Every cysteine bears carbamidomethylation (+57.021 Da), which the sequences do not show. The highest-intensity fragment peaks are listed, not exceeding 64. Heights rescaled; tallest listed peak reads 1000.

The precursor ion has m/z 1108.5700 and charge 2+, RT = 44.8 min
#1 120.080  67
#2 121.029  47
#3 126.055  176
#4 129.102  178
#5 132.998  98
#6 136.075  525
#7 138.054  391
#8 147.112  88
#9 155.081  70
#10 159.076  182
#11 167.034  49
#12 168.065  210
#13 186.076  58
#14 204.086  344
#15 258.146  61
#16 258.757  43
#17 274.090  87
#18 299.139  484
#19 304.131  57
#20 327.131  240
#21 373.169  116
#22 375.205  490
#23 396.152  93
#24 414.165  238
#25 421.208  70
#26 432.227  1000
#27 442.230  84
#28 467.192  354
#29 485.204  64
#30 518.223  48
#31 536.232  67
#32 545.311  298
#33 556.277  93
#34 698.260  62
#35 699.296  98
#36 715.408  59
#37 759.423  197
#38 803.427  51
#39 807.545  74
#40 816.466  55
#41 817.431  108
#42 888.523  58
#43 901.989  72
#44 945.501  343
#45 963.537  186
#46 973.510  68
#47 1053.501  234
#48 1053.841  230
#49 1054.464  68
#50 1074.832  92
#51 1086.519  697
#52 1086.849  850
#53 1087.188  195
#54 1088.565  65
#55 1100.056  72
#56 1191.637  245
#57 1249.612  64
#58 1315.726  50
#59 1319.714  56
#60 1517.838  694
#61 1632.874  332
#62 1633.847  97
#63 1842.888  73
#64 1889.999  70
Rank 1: YYSAVDPTKDIFTGLIGPMK 99%
Mods: none
Molecular formula: C103H158N22O30S
Monoisotopic mass: 2215.1235 Da
Share of listed intensity explained: 59%
Neutral mass: 2215.125 Da
Annotation: {"432.227": "y4", "1517.838": "y14", "136.075": "imm Y", "375.205": "y3", "299.139": "a2", "467.192": "b4-H2O", "945.501": "y18 2+", "1632.874": "y15", "545.311": "y5", "1191.637": "y11", "327.131": "b2", "414.165": "b3", "759.423": "y14 2+", "963.537": "y9", "159.076": "int SA", "129.102": "y1-H2O", "373.169": "int SAVD", "699.296": "b6", "396.152": "b3-H2O", "147.112": "y1", "442.230": "int DPTK", "1100.056": "parent-NH3 2+", "901.989": "y17 2+", "421.208": "int YSAV", "1889.999": "y18", "155.081": "int GP", "120.080": "imm F", "485.204": "b4", "258.146": "int SAV", "715.408": "y7", "816.466": "y8"}

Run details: Sample: Homo sapiens. Sample conditions: material: urine; clinical group: healthy; extract: protein fraction (ultrafiltration retentate, digested); fraction: fraction 6; method: LC-MS/MS, Q Exactive. Fragmentation was done with HCD.